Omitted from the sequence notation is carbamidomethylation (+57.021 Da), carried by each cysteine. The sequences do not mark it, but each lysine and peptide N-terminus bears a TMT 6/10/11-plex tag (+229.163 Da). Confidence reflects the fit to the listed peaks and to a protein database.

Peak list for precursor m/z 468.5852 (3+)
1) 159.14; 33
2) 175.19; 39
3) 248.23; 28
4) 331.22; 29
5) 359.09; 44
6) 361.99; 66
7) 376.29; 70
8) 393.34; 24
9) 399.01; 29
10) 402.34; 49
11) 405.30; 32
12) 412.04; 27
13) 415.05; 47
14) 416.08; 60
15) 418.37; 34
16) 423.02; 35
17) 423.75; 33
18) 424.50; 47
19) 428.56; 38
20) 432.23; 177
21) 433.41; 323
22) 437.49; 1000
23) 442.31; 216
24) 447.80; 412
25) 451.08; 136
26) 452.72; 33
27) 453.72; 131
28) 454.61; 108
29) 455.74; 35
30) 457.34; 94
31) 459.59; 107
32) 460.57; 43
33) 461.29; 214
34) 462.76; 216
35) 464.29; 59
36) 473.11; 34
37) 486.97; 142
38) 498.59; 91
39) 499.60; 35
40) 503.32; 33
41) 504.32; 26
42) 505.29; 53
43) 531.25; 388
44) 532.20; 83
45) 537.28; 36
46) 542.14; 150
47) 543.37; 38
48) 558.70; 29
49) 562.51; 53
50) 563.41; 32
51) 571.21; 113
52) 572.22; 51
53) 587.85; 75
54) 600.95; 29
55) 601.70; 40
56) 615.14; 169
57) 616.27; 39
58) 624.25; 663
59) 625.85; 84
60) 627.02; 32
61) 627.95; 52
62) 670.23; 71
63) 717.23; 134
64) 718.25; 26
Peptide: TAEWVRPCR (secure, 99%)
Mods: only the fixed ones; Elemental formula: C58[13C]4H99N18[15N]O16S; Theoretical neutral mass: 1402.7342 Da; Mass error: -0.3 ppm; Bond coverage: 5 of 8; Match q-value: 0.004; Organism: Mus musculus
Peak assignments:
ion	m/z
y1	175.19
y3	432.23
y6²⁺	437.49
b1	331.22
b3	531.25
b4	717.23
b6²⁺	486.97
b8²⁺	615.14
y4-NH3	571.21
precursor-H2O³⁺	462.76
b3 isotope	532.20
y4-NH3 isotope	572.22
b4 isotope	718.25

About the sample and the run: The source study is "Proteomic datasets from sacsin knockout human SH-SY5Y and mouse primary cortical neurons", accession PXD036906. This one is from Mus musculus. Proteolysis: trypsin. Fragment ions were generated by CID. The fragment scans are low resolution (about ±0.5 m/z).